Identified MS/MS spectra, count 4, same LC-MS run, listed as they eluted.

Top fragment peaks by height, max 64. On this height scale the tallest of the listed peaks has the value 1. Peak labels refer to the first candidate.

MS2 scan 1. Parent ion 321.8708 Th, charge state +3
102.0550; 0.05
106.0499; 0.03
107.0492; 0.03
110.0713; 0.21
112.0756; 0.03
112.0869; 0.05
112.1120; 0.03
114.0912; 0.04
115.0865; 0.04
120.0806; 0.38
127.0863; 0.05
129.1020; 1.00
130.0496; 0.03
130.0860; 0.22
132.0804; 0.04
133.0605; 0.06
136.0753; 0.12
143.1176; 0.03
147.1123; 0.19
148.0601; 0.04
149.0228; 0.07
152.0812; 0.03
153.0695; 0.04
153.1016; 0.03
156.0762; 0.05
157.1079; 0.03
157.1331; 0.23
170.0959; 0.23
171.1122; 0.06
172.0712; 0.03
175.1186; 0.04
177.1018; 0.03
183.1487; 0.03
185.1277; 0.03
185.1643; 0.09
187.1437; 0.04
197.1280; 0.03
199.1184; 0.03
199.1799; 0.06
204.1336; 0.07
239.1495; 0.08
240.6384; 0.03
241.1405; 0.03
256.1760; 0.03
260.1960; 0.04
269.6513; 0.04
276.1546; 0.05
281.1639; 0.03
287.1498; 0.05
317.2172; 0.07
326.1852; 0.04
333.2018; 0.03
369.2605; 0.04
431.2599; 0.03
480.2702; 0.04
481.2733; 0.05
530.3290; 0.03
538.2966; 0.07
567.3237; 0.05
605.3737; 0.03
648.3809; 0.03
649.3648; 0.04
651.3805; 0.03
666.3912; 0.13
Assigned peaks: 147.1123 = y1 +K | 567.3237 = y4 +RYT | 666.3912 = y5 +V | 185.1277 = b2 +AL | 129.1020 = y1-H2O | 130.0860 = y1-NH3 | 648.3809 = y5-H2O | 649.3648 = y5-NH3 | 157.1331 = a2 | 369.2605 = int(IVR) | 112.0869 = R-NH3 immonium | 136.0753 = Y immonium
First choice: ALIVRYTK, probable or ALLVRYTK, unlikely
Mods: none
Molecular formula: C45H78N12O11
Monoisotopic mass: 962.5913 Da
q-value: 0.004

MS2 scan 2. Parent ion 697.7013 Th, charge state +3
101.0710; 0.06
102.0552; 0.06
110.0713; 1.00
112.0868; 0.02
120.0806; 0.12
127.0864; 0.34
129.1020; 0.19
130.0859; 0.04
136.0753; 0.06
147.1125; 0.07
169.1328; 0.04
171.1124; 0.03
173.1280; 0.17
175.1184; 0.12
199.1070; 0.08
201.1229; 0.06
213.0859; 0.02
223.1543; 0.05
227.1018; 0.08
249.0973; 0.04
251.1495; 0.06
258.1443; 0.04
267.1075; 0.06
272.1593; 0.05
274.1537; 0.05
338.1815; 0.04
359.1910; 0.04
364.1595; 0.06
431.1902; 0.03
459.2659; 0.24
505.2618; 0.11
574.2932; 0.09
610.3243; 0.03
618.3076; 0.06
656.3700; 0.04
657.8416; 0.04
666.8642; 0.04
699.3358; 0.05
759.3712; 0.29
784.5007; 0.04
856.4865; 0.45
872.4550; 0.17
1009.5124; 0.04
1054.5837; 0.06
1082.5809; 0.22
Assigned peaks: 175.1184 = y1 +R | 459.2659 = y4 +GVQ | 574.2932 = y5 +N[Deamidated] | 759.3712 = y7 +GQ | 872.4550 = y8 +L | 1009.5124 = y9 +H | 505.2618 = y9²⁺ | 618.3076 = y11²⁺ +PE | 201.1229 = b2 +TV | 272.1593 = b3 +A | 856.4865 = b8 | 1082.5809 = b10 +PE | 610.3243 = b11²⁺ +H | 666.8642 = b12²⁺ +L | 173.1280 = a2 | 1054.5837 = a10 | 171.1124 = int(VA) | 199.1070 = int(PE-CO) | 213.0859 = int(DP) | 223.1543 = int(HL-CO) | 227.1018 = int(PE) | 249.0973 = int(EH-H2O) | 251.1495 = int(HL) | 267.1075 = int(EH) | 364.1595 = int(PEH) | 101.0710 = Q immonium | 102.0552 = E immonium | 110.0713 = H immonium | 112.0868 = R-NH3 immonium
First choice: TVAVRTLDPEHLGQN[Deamidated]GVQR, confident
Mods: deamidation on N15
Molecular formula: C88H147N29O30
Monoisotopic mass: 2090.0869 Da
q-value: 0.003
Organism: Equus caballus

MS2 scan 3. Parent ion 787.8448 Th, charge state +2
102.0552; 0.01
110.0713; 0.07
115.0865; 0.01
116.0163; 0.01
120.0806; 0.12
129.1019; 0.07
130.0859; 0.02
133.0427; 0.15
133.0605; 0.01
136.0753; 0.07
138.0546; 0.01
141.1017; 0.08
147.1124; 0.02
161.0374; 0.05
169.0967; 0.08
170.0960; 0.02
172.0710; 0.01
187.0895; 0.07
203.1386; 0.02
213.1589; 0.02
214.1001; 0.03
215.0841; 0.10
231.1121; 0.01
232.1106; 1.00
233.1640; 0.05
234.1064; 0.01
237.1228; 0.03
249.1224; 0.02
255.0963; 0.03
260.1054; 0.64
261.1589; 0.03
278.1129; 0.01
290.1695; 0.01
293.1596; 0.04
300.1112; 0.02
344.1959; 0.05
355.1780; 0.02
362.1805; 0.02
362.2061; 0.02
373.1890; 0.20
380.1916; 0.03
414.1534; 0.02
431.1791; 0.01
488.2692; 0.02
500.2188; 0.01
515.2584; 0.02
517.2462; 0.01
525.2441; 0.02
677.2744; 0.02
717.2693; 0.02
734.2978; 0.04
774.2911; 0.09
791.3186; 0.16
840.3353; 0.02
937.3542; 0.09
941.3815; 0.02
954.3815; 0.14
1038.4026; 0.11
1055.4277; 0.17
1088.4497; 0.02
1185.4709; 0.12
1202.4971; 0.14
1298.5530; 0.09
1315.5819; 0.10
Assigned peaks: 133.0605 = y1 +N | 517.2462 = y5 | 677.2744 = y6 +C[Carbamidomethyl] | 734.2978 = y7 +G | 791.3186 = y8 +G | 954.3815 = y9 +Y | 1055.4277 = y10 +T | 1202.4971 = y11 +F | 1315.5819 = y12 +L | 260.1054 = b2 +C[Carbamidomethyl]V | 373.1890 = b3 +L | 172.0710 = y2-H2O | 500.2188 = y5-NH3 | 717.2693 = y7-NH3 | 774.2911 = y8-NH3 | 937.3542 = y9-NH3 | 1038.4026 = y10-NH3 | 1185.4709 = y11-NH3 | 1298.5530 = y12-NH3 | 355.1780 = b3-H2O | 133.0427 = a1 | 232.1106 = a2 | 213.1589 = int(VL) | 231.1121 = int(FT-H2O) | 233.1640 = int(LF-CO) | 249.1224 = int(FT) | 261.1589 = int(LF) | 278.1129 = int(YGG) | 344.1959 = int(LFT-H2O) | 362.2061 = int(LFT) | 431.1791 = int(GGC[Carbamidomethyl]R) | 120.0806 = F immonium | 136.0753 = Y immonium
First choice: C[Carbamidomethyl]VLFTYGGC[Carbamidomethyl]RGNGN, confident
Mods: carbamidomethylation on C1 and carbamidomethylation on C9
Molecular formula: C65H99N21O21S2
Monoisotopic mass: 1573.6766 Da
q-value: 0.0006

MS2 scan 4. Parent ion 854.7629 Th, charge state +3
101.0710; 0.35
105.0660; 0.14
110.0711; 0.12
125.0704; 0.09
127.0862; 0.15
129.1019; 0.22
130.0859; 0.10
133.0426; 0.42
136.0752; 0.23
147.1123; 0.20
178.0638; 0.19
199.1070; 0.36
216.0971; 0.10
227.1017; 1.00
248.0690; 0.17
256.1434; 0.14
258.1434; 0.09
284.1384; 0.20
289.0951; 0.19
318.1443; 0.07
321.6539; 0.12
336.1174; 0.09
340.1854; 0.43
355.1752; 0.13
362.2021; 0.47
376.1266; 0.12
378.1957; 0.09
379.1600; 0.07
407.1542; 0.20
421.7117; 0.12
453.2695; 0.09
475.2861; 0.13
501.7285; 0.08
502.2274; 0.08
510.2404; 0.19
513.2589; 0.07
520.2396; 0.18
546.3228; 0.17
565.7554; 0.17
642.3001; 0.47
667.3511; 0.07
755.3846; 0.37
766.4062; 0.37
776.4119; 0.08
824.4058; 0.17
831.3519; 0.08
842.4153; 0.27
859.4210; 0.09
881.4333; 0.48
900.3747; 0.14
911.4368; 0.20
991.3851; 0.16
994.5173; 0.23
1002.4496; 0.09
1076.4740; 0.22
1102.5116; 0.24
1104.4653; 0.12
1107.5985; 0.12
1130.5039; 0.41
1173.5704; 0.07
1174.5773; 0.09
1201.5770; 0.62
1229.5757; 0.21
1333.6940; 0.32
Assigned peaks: 147.1123 = y1 +K | 362.2021 = y3 +SQ | 475.2861 = y4 +I | 546.3228 = y5 +A | 766.4062 = y7 +GY | 513.2589 = b4 | 642.3001 = b5 +E | 321.6539 = b5²⁺ | 755.3846 = b6 +I | 378.1957 = b6²⁺ | 842.4153 = b7 +S | 421.7117 = b7²⁺ | 1002.4496 = b8 +C[Carbamidomethyl] | 501.7285 = b8²⁺ | 1130.5039 = b9 +Q | 565.7554 = b9²⁺ | 1229.5757 = b10 +V | 129.1019 = y1-H2O | 130.0859 = y1-NH3 | 258.1434 = y2-NH3 | 824.4058 = b7-H2O | 1102.5116 = a9 | 1201.5770 = a10 | 340.1854 = int(PEI) | 376.1266 = int(SC[Carbamidomethyl]Q) | 453.2695 = int(PEIL) | 502.2274 = int(C[Carbamidomethyl]VEI) | 101.0710 = Q immonium | 133.0426 = C(cam) immonium | 136.0752 = Y immonium
First choice: PRC[Carbamidomethyl]VEISC[Carbamidomethyl]QVPEILNGYAISQK via the M+1 peak, probable
Mods: carbamidomethylation on C3 and carbamidomethylation on C8
Molecular formula: C110H181N31O35S2
Monoisotopic mass: 2560.2778 Da

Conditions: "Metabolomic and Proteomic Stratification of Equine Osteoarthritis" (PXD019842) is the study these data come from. In terms of species, the sample is from Equus caballus. Synovial fluid from horses with varying osteoarthritis severity was analysed by label-free proteomics, both native and after ProteoMiner depletion. The study aims to find protein markers that stratify osteoarthritis severity. Recorded for this sample: material: synovial fluid; extract: ProteoMiner depleted. Digested with trypsin. Note that the instrument was Q Exactive.